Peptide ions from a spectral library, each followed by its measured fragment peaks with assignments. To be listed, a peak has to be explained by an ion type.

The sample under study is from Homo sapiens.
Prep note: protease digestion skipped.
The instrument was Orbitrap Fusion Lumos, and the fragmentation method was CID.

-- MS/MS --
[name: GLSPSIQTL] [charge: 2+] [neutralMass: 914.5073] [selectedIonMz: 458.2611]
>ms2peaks
m/z 143.1183 intensiteit 93 "a2"
m/z 171.1134 intensiteit 43 "b2"
m/z 233.1502 intensiteit 157 "y2"
m/z 258.1454 intensiteit 341 "b3"
m/z 343.1983 intensiteit 108 "y3-H2O"
m/z 344.1822 intensiteit 73 "y3-NH3"
m/z 355.1986 intensiteit 153 "b4"
m/z 361.2092 intensiteit 850 "y3"
m/z 424.2201 intensiteit 31 "b5-H2O"
m/z 442.2311 intensiteit 40 "b5"
m/z 474.2940 intensiteit 60 "y4"
m/z 537.3049 intensiteit 159 "b6-H2O"
m/z 555.3154 intensiteit 1000 "b6"
m/z 561.3262 intensiteit 39 "y5"
m/z 640.3690 intensiteit 94 "y6-H2O"
m/z 658.3791 intensiteit 573 "y6"
m/z 665.3646 intensiteit 64 "b7-H2O"
m/z 683.3750 intensiteit 199 "b7"
m/z 727.4007 intensiteit 127 "y7-H2O"
m/z 766.4124 intensiteit 37 "b8-H2O"
m/z 784.4224 intensiteit 103 "b8"
ID confidence: 99%

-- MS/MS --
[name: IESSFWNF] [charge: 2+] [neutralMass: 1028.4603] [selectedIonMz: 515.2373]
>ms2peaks
m/z 166.0866 intensiteit 328 "y1"
m/z 243.1346 intensiteit 284 "b2"
m/z 263.1039 intensiteit 119 "y2-NH3"
m/z 280.1298 intensiteit 664 "y2"
m/z 449.1839 intensiteit 311 "y3-NH3"
m/z 466.2092 intensiteit 954 "y3"
m/z 546.2571 intensiteit 86 "b5-H2O"
m/z 564.2668 intensiteit 754 "b5"
m/z 732.3382 intensiteit 115 "b6-H2O"
m/z 750.3491 intensiteit 1000 "b6"
m/z 847.3640 intensiteit 311 "b7-NH3"
m/z 864.3897 intensiteit 920 "b7"
ID confidence: 98%

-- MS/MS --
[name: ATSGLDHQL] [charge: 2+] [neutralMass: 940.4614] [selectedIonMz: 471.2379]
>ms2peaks
m/z 145.0973 intensiteit 34 "a2"
m/z 173.0925 intensiteit 118 "b2"
m/z 242.1145 intensiteit 134 "b3-H2O"
m/z 299.1354 intensiteit 39 "b4-H2O"
m/z 376.1910 intensiteit 778 "y7-H2O^2"
m/z 385.1961 intensiteit 410 "y7^2"
m/z 396.6861 intensiteit 92 "b8-H2O^2"
m/z 397.2184 intensiteit 39 "y3"
m/z 405.6890 intensiteit 71 "b8^2"
m/z 412.2189 intensiteit 124 "b5-H2O"
m/z 430.2297 intensiteit 225 "b5"
m/z 435.7206 intensiteit 162 "y8^2"
m/z 512.2476 intensiteit 561 "y4"
m/z 625.3322 intensiteit 126 "y5"
m/z 682.3579 intensiteit 284 "y6"
m/z 769.3859 intensiteit 1000 "y7"
m/z 810.3735 intensiteit 108 "b8"
ID confidence: 99%